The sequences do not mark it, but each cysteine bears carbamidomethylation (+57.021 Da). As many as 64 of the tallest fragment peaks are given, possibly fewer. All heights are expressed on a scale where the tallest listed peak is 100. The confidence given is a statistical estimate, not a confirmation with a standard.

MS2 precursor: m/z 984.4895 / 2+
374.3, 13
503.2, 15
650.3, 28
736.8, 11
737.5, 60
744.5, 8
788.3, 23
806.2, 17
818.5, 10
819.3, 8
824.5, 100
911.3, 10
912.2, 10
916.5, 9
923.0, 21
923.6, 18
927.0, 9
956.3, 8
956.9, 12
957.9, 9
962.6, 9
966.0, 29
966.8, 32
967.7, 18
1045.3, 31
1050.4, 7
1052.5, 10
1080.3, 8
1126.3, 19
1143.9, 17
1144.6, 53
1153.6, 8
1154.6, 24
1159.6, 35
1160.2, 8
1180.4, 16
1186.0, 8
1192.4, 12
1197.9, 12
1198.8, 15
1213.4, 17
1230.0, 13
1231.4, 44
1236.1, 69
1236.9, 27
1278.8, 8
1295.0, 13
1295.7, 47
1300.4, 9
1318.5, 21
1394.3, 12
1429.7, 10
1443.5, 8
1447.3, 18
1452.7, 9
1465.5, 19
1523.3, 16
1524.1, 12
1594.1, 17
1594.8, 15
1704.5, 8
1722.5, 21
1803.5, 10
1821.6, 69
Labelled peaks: y3 +QVK = 374.3, y4 +E = 503.2, y5 +F = 650.3, y6 +S = 737.5, y7 +S = 824.5, y8 +V = 923.6, y9 +E = 1052.5, y10 +Q = 1180.4, y11 +D = 1295.7, b7 = 788.3, b8 +Q = 916.5, b9 +E = 1045.3, b10 +V = 1144.6, b11 +S = 1231.4, b12 +S = 1318.5, b13 +F = 1465.5, b14 +E = 1594.8, b15 +Q = 1722.5, b16 +V = 1821.6, b11-18 = 1213.4, b15-18 = 1704.5
First choice: SLMIEVDQEVSSFEQVK
P(correct): 0.99
Elemental formula: C85H138N20O31S
Theoretical neutral mass: 1966.9558 Da
Precursor error: +4.4 ppm
Cleavages seen: 11 of 16
From protein: R-phenyllactate dehydratase beta subunit (fldC, A0A136WEH2)
Protein's organism: Anaerotignum neopropionicum
Measured neutral mass: 1966.964 Da

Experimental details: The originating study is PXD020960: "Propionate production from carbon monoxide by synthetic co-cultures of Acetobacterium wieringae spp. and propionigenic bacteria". Species listed for the study: Acetobacterium wieringae and Anaerotignum neopropionicum DSM 3847. The sample: strain: Acetobacterium wieringae strain JM + Anaerotignum neopropionicum DSM 3847; material: cell pellet; treatment: carbon monoxide with 20 mM acetate; medium: basal medium with 1 mM formate, 0.1 g/L yeast extract, 20 mM acetate, CO/N2/CO2 (50:30:20) headspace; time: day 15; extract: SDS lysate, in-gel trypsin digest; fraction: gel slice 2. Digested with trypsin. The fragmentation method was CID, and the measurements were made on LTQ Orbitrap. Fragment m/z values are accurate only to about 0.5.